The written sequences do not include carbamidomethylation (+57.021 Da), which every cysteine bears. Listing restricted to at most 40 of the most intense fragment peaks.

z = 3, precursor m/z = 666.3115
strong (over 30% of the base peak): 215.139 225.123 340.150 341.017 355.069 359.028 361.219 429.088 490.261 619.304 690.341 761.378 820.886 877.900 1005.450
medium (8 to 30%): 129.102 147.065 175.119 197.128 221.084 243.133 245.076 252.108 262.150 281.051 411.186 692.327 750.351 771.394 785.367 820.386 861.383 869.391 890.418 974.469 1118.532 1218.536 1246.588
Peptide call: ELDAANHQIDEAAEEVSR, 0.50 / ELDAANHQLDEAAEEVSR, 0.50
Identified fragments (top candidate): y1 175.119, a2 215.139, b2-H2O 225.123, b2 243.133, int DE 245.076, int NH 252.108, y2 262.150, b3-H2O 340.150, y3 361.219, b4-H2O 411.186, y4 490.261, y5 619.304, y6 690.341, y12²⁺ 692.327, y7 761.378, y15²⁺ 820.386, b8-H2O 861.383, y16-NH3²⁺ 869.391, y16²⁺ 877.900, y8 890.418, b9-H2O 974.469, y9 1005.450, y10 1118.532, b11-H2O 1218.536, y11 1246.588

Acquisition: Conditions of this sample: material: biological traces on historical clothing; extract: SDS-PAGE single band, trypsin digest. The sample was digested using trypsin. Acquisition instrument: Orbitrap Astral.